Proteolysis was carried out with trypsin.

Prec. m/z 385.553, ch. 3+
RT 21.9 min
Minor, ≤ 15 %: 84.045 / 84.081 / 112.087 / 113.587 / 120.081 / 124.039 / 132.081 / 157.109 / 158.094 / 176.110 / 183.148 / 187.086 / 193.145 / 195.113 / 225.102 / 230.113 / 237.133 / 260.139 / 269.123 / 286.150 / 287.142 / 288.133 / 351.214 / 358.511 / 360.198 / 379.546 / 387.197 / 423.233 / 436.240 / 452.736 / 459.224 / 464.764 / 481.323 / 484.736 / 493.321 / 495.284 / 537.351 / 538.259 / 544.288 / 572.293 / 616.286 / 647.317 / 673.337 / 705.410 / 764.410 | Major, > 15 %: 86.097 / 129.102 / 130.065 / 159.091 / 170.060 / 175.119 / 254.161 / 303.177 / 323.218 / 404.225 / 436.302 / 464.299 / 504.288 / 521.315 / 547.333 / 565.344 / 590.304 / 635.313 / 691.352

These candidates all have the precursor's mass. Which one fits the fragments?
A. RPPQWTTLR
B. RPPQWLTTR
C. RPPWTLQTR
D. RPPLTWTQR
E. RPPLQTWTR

D, that is, RPPLTWTQR. Counting the matched b and y ions gives 4 for A, 4 for B, 5 for C, 10 for D and 6 for E.

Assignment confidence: high
Ion assignments:
imm(Q-NH3): 84.045
imm(L/I): 86.097
imm(R-NH3): 112.087
y1-H2O: 157.109
y1-NH3: 158.094
imm(W): 159.091
y1: 175.119
b3++: 176.110
int(PP): 195.113
int(TQ): 230.113
b2-NH3: 237.133
b2: 254.161
int(TW-CO): 260.139
y2-NH3: 286.150
y4-NH3++: 287.142
int(TW): 288.133
y2: 303.177
a3: 323.218
b3: 351.214
precursor-H2O+++: 379.546
y3-NH3: 387.197
y3: 404.225
a4: 436.302
b4: 464.299
a5: 537.351
b5-H2O: 547.333
b5: 565.344
y4-H2O: 572.293
y4: 590.304
y5-H2O: 673.337
y5: 691.352